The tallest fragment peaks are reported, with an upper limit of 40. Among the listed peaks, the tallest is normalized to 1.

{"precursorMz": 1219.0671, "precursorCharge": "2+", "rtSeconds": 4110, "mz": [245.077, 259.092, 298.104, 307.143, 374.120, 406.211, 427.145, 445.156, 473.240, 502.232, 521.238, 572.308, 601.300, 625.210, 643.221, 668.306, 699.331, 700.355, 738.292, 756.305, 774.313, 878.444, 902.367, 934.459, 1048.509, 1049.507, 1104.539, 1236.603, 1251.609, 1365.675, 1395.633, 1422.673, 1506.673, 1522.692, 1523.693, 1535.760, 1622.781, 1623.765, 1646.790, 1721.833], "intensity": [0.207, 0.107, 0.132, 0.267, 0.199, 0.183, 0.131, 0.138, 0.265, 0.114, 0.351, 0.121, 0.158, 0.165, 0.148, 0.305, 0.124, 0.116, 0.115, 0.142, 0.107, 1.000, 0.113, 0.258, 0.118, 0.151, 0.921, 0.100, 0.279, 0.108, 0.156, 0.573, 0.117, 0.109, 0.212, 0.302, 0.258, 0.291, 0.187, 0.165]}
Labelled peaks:
y2 +C[Carbamidomethyl]K	307.143
y3 +V	406.211
y4 +D	521.238
y5 +F	668.306
y7 +PL	878.444
y9 +PE	1104.539
y10 +F	1251.609
y12 +GN	1422.673
y13 +L	1535.760
b4	445.156
b7 +ESL	774.313
b8 +Q	902.367
y14-NH3	1646.790
b3-H2O	298.104
b4-H2O	427.145
b6-H2O	643.221
b7-H2O	756.305
int DE	245.077
int EE	259.092
int DEE	374.120
int PLFD	473.240
int PLFDV	572.308
int PEPLFD	699.331
Likeliest peptide: EADEESLQLGNFPEPLFDVC[Carbamidomethyl]K, confident
Calculated monoisotopic mass: 2436.1155 Da | Cleavages seen: 11 of 20 | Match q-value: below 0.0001 | Protein: Zinc finger and BTB domain-containing protein 1 (ZBTB1, Q9Y2K1) | Taxon: Homo sapiens | Stretches of unproven order: E1-E4, E5-L7, G10-N11, P13-E14, P15-L16, C20-K21

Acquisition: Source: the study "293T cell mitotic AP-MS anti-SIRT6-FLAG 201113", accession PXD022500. Sample organism: Homo sapiens. Experimental condition: strain: HEK293T; material: cells; treatment: paclitaxel (mitotic arrest); time: mitosis; medium: DMEM with 10% fetal bovine serum; extract: anti-FLAG immunoprecipitation, in-gel digest. enzyme=trypsin. How were the spectra acquired? On Q Exactive HF, using HCD.